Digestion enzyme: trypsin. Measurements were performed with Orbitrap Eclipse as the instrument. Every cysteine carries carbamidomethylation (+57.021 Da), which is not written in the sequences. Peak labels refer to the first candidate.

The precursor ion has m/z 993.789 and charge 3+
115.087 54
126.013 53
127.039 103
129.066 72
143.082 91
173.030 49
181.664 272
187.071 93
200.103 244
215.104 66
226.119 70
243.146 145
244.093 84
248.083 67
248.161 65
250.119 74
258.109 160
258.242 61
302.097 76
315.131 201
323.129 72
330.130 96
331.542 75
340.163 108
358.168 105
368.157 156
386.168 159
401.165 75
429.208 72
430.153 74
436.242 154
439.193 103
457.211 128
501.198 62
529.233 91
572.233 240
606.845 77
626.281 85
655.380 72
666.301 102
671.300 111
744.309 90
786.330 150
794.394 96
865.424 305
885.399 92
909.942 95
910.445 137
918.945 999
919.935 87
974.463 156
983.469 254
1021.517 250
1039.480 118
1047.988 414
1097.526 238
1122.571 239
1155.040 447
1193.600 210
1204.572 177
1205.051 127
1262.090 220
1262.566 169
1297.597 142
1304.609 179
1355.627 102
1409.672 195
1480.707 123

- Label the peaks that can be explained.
  248.161 [y(2) +TK], 436.242 [y(4) +ST], 666.301 [y(6) +DD], 794.394 [y(7) +K], 865.424 [y(8) +A], 1021.517 [y(10) +GV], 1122.571 [y(11) +T], 1193.600 [y(12) +A], 1409.672 [y(14) +SE], 1480.707 [y(15) +A], 918.945 [y(19)++], 983.469 [y(20)++ +E], 1047.988 [y(21)++ +E], 1097.526 [y(22)++ +V], 1155.040 [y(23)++ +D], 1204.572 [y(24)++ +V], 1262.090 [y(25)++ +D], 1297.597 [y(26)++ +A], 143.082 [b(2) +AA], 200.103 [b(3) +G], 386.168 [b(5) +AD], 457.211 [b(6) +A], 572.233 [b(7) +D], 671.300 [b(8) +V], 786.330 [b(9) +D], 885.399 [b(10) +V], 909.942 [y(19)-H2O++], 910.445 [y(19)-NH3++], 974.463 [y(20)-H2O++], 1039.480 [y(21)-NH3++], 368.157 [b(5)-H2O], 439.193 [b(6)-H2O], 115.087 [a(2)], 429.208 [a(6)], 129.066 [int AG], 187.071 [int AD], 215.104 [int DV], 244.093 [int GAD], 258.109 [int ADA], 302.097 [int DAD], 315.131 [int AGAD], 330.130 [int DVD], 401.165 [int DADV]

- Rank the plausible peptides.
  AAGADADVDVEEPSTAASEATGVAKDDSTTK, probability 0.98

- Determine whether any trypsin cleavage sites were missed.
  The count is 1, after K25.

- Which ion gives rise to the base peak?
  m/z 918.945 = y(19)++; the last 19 residues (PSTAASEATGVAKDDSTTK), charge 2+.